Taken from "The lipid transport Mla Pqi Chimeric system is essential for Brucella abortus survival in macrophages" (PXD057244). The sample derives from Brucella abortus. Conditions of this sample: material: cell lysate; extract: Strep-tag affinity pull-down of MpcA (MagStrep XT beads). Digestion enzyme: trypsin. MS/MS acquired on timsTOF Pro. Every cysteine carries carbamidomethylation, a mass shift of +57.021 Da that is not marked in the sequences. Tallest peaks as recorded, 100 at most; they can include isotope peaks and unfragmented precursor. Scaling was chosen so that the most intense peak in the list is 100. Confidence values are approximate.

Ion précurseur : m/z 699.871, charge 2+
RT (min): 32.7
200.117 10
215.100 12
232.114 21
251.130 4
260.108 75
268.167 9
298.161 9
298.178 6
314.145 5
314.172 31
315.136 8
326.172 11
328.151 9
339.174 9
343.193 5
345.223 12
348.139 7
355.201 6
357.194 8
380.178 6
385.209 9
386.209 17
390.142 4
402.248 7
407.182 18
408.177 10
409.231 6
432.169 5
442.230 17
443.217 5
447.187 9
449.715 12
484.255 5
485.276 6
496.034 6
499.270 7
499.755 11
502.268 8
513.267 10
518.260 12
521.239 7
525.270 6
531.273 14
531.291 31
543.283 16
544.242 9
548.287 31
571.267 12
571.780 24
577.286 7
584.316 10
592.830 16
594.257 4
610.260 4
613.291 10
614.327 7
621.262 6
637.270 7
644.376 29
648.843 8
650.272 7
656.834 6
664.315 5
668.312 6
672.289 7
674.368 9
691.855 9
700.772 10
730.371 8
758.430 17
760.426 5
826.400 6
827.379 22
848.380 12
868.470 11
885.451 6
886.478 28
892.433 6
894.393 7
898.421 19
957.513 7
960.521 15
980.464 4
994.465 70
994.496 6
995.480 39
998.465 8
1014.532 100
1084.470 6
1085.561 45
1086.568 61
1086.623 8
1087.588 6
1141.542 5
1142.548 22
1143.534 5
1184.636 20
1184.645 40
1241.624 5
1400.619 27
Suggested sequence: DVVAGAQNLEGLGR
Probability: 99%
Intensity explained: 36%
Protein: D-erythritol 1-phosphate dehydrogenase (eryB, Q2YIQ2)
Protein positions: 433-446
Order not shown by the fragments: D1-V2, L12-R14
Explained peaks: 345.223 (y3) | 402.248 (y4) | 531.291 (y5) | 644.376 (y6) | 758.430 (y7) | 886.478 (y8) | 957.513 (y9) | 1014.532 (y10) | 1085.561 (y11) | 543.283 (y11++) | 1184.636 (y12) | 592.830 (y12++) | 215.100 (b2) | 314.172 (b3) | 385.209 (b4) | 442.230 (b5) | 513.267 (b6) | 868.470 (y8-H2O) | 584.316 (y12-NH3++) | 980.464 (b10-NH3) | 485.276 (a6) | 314.145 (int(AQN)) | 1086.568 (y11 iso1)